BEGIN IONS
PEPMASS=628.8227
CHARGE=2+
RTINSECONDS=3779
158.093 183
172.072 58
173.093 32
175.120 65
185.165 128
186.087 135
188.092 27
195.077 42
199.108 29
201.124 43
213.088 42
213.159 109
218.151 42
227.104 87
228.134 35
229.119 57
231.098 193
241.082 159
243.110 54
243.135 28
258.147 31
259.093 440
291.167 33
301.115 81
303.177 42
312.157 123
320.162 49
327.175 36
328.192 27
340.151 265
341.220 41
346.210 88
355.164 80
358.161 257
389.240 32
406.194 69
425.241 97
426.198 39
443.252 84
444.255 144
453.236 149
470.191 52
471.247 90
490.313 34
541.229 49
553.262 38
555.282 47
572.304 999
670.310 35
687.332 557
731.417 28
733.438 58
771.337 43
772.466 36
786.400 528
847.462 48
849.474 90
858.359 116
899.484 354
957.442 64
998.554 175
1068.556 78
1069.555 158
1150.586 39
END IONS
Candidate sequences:
1. EEVLVDPEQAK (confident)
Formula: C54H89N13O21
Monoisotopic mass: 1255.6296 Da
Error: +1.0 ppm
Explained intensity: 72%
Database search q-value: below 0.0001
Protein match: Fructose-1,6-bisphosphate aldolase class II (fba, O67396)
Taxon: Aquifex aeolicus
Order taken from the database: P7-E8, A10-K11
Marked peaks: y2 (218.15), y3 (346.21), y5 (572.30), y6 (687.33), y7 (786.40), y8 (899.48), y9 (998.55), b2 (259.09), b3 (358.16), b4 (471.25), y2-NH3 (201.12), y5-NH3 (555.28), y6-NH3 (670.31), b2-H2O (241.08), b3-H2O (340.15), b4-H2O (453.24), a2 (231.10), a4 (443.25), internal VL-CO (185.17), internal PE-CO (199.11), internal DP (213.09), internal VL (213.16), internal PE (227.10), internal EV (229.12), internal VDP (312.16), internal PEQ (355.16), internal LVDP (425.24), internal PEQA (426.20), internal DPEQ (470.19)

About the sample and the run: Origin (species): Aquifex aeolicus. The sample: strain: VF5; material: cells; medium: SME mineral medium with thiosulfate under H2/CO2; time: late exponential phase; extract: total protein extract (5% SDS), S-Trap digestion. Enzyme: trypsin. Data were collected with HCD fragmentation on Q Exactive.